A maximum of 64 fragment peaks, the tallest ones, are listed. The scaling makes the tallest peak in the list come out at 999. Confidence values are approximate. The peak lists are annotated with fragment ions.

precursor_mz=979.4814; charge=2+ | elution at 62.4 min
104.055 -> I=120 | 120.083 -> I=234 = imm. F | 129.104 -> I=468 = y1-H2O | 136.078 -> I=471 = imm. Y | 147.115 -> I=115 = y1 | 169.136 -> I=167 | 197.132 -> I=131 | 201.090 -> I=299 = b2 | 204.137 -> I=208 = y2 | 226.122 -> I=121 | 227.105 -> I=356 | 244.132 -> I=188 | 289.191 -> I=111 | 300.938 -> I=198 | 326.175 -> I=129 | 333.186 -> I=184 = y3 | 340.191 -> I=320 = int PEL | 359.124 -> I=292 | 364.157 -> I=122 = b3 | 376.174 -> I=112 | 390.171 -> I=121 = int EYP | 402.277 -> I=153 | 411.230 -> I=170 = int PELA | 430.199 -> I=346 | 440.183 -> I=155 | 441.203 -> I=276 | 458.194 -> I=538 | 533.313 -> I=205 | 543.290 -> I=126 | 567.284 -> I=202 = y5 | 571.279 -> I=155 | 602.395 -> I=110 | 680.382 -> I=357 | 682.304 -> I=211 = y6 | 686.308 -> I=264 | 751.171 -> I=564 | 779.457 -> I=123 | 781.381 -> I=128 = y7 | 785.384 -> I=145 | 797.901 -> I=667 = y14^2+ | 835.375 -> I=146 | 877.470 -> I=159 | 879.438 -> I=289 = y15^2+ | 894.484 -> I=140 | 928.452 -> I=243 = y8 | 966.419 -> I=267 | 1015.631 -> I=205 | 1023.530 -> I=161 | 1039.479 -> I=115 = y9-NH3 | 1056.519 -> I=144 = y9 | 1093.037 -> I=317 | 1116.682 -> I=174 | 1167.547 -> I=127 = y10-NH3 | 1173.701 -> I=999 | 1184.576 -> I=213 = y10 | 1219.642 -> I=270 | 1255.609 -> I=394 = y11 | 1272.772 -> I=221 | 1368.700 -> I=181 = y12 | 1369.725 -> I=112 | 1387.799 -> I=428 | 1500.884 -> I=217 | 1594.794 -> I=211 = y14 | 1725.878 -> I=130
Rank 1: AEYPELAQQFVDSFEGK [near certain]
Chemical formula: C89H128N20O30
Calculated monoisotopic mass: 1956.9105 Da
Precursor error: +19.3 ppm
Share of listed intensity explained: 38%
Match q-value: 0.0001
Taxon: Brochothrix thermosphacta
Neutral mass: 1956.948 Da
Residues whose order the peaks leave open: A1-E2, P4-E5, S13-F14
Likely co-fragmented peptide: AGDDVIDVGTGSGVLSILAAK, charge 2, m/z 979.54; its peaks: 289.191 y3; 359.124 b4; 402.277 y4; 458.194 b5; 571.279 b6; 602.395 y6; 686.308 b7; 1015.631 y11; 1116.682 y12; 1173.701 y13; 1272.772 y14; 1387.799 y15; 1500.884 y16

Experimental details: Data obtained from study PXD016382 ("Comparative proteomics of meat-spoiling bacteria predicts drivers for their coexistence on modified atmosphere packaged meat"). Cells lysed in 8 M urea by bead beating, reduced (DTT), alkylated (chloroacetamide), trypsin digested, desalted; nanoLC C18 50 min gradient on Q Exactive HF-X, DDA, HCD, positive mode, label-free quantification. Recorded for this sample: material: bacterial cells; medium: meat simulation medium; time: exponential growth phase. Peptides were produced with trypsin as the protease. Fragmentation by HCD; spectra measured on Q Exactive HF-X.